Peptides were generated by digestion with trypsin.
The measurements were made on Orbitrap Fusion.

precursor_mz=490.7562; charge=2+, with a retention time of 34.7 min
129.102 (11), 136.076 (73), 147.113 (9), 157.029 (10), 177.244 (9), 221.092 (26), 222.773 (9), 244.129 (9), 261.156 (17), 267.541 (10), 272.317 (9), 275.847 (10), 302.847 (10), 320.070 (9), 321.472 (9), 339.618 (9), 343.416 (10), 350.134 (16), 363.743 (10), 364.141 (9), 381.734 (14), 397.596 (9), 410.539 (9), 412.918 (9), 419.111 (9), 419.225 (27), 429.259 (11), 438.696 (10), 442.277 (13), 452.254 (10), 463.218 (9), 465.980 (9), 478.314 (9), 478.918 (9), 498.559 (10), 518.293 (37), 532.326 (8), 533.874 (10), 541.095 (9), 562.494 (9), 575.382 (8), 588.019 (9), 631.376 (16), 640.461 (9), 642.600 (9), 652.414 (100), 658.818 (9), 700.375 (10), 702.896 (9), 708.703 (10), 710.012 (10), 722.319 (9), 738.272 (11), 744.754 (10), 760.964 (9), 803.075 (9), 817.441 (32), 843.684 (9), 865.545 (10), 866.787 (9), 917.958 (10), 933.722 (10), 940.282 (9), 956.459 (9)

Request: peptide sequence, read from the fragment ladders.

At charge 2+, a precursor m/z of 490.7562 gives a neutral mass of 979.498 Da.

y series (read from the C-terminus; start 19.018, water plus a proton):
y1 147.113: +128.095 = K
y2 261.156: +114.043 = N
y4 419.225: +158.069 = a gap, perhaps A + S, or G + T
y5 518.293: +99.068 = V
y6 631.376: +113.083 = L/I
y(n) 817.441: +186.065 = a gap, perhaps W, or A + D, or E + G
Intact peptide (MH+) less the final y ion: 163.06 = Y

b ladder from the N-terminus, baseline proton = 1.007:
b2 221.092: +220.085 = a gap, perhaps G + Y
b3 350.134: +129.042 = E
b4 463.218: +113.084 = L/I

Joining the ladders at b 221.092 and y 817.441: 57.02 = G

Together the steps give YGELV<gap 158.069>NK, with each open stretch written as its mass. Each L may be isoleucine.

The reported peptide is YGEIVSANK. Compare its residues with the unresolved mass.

Gap 158.069 -> SA (158.069)
The peptide's calculated mass is 979.497 Da.

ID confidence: 99%
Ions assigned:
mz,ion
147.113,y1
261.156,y2
419.225,y4
518.293,y5
631.376,y6
817.441,y8
221.092,b2
350.134,b3
463.218,b4
129.102,y1-H2O
244.129,y2-NH3
136.076,immonium Y